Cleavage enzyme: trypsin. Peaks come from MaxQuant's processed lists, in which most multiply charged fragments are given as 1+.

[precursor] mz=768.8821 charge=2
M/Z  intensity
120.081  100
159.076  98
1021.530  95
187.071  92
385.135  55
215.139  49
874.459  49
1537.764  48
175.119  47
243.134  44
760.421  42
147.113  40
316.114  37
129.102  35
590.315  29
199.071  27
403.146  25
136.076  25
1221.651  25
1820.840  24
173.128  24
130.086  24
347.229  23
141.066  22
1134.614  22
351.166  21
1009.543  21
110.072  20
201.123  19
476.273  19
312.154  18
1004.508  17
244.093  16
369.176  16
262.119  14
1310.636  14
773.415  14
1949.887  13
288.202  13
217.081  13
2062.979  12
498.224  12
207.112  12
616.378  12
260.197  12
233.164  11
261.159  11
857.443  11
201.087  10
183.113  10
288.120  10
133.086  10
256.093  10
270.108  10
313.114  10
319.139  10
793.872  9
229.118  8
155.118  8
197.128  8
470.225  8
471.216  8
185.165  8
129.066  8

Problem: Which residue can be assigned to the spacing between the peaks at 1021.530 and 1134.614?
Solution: The residue mass of leucine or isoleucine (L/I) is 113.084, which matches the gap of 113.084.

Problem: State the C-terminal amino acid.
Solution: Lysine, symbol K.

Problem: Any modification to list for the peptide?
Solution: The answer is yes: deamidation on N1.

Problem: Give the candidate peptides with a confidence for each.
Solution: N[Deamidated]AESIFNGLNESLK
Confidence: 99%

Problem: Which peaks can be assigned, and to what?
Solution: {"immonium F": 120.081, "y1-H2O": 129.102, "y1-NH3": 130.086, "y1": 147.113, "a2": 159.076, "int(SI-CO)": 173.128, "int(SI-H2O)": 183.113, "b2": 187.071, "int(ES-H2O)": 199.071, "int(AE)": 201.087, "int(SI)": 201.123, "int(ES)": 217.081, "int(IF-CO)": 233.164, "int(NE)": 244.093, "y2": 260.197, "int(IF)": 261.159, "int(FN)": 262.119, "a3": 288.120, "b3": 316.114, "int(FNG)": 319.139, "y3": 347.229, "b4-H2O": 385.135, "b4": 403.146, "y4": 476.273, "b5-H2O": 498.224, "y5": 590.315, "y7": 760.421, "y8-NH3": 857.443, "y8": 874.459, "y9-NH3": 1004.508, "y9": 1021.530, "y10": 1134.614, "y11": 1221.651}

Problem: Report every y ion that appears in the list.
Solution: y1, y2, y3, y4, y5, y7, y8, y9, y10 and y11.